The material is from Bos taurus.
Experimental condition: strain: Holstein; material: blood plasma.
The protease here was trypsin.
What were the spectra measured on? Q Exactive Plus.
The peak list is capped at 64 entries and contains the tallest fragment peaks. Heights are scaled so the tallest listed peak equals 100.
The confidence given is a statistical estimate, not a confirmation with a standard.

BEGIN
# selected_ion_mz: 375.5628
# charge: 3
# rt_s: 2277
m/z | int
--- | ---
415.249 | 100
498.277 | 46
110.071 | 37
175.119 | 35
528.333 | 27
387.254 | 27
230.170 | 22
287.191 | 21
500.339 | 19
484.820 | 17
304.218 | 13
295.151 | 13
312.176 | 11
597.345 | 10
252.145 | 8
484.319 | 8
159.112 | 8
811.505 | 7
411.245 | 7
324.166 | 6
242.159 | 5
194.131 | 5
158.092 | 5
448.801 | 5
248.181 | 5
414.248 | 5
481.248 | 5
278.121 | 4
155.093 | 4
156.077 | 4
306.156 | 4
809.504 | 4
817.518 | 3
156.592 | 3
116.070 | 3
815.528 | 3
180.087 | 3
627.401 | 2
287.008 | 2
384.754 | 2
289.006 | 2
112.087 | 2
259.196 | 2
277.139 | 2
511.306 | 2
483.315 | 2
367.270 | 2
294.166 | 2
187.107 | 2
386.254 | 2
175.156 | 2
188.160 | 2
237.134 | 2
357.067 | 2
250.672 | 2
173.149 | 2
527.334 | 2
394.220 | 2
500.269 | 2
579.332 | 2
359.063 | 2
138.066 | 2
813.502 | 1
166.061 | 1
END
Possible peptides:
1. [+229.1629]-GQIVSVHR (confident)
Modifications: a TMT 6/10/11-plex tag on the N-terminus; Explained intensity: 76%; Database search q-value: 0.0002; Neutral mass: 1123.667 Da; Order not fixed by the main ion series: none
Annotation: 415.249 -> b2; 498.277 -> y4; 110.071 -> imm(H); 175.119 -> y1; 528.333 -> b3; 387.254 -> a2; 230.170 -> whole tag; 287.191 -> b1; 500.339 -> a3; 295.151 -> y2-NH3; 312.176 -> y2; 597.345 -> y5; 159.112 -> internal VS-CO; 411.245 -> y3; 324.166 -> internal SVH; 158.092 -> y1-NH3; 481.248 -> y4-NH3; 306.156 -> internal SVH-H2O; 156.592 -> y2²⁺; 627.401 -> b4; 112.087 -> imm(R-NH3); 259.196 -> a1; 511.306 -> b3-NH3; 294.166 -> y2-H2O; 187.107 -> internal VS; 237.134 -> internal VH; 394.220 -> y3-NH3; 579.332 -> y5-H2O; 813.502 -> b6